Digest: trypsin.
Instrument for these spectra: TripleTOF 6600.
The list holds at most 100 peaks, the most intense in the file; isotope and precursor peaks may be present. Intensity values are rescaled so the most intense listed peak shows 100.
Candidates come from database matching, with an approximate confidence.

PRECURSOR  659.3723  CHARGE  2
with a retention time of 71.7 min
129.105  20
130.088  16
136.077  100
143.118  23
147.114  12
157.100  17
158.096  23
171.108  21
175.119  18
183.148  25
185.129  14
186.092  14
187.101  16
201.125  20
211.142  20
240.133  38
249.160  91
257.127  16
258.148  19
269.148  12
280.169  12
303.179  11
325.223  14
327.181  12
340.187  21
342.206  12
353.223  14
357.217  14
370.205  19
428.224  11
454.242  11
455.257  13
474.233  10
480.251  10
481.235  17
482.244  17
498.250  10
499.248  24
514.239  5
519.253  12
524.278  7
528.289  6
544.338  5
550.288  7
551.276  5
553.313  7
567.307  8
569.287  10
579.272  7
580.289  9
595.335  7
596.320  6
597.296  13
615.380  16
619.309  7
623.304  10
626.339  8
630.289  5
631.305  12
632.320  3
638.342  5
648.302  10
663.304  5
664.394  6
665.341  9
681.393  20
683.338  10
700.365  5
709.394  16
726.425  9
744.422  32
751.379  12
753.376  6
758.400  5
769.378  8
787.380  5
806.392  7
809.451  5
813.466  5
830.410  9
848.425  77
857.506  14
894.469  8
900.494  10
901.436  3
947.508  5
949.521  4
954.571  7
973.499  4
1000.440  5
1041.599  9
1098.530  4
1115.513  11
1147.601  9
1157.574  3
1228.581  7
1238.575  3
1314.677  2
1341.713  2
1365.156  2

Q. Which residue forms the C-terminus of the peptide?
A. K (lysine).

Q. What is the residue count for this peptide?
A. Length: 12 residues.

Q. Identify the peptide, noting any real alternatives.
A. IYSPLEAANLVK - 99%

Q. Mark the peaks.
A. 130.088 is y1-NH3; 136.077 is imm. Y; 147.114 is y1; 249.160 is a2; 340.187 is PLE internal; 370.205 is AANL internal; 544.338 is y5; 615.380 is y6; 726.425 is y7-H2O; 744.422 is y7; 857.506 is y8; 954.571 is y9; 1041.599 is y10

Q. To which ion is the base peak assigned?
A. mz=136.077; ion=imm. Y; description=the immonium ion of tyrosine

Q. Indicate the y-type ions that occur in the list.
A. y1, y5, y6, y7, y8, y9 and y10.

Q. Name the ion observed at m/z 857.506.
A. For m/z 857.506, the assignment is y8: the last 8 residues (LEAANLVK), charge 1+.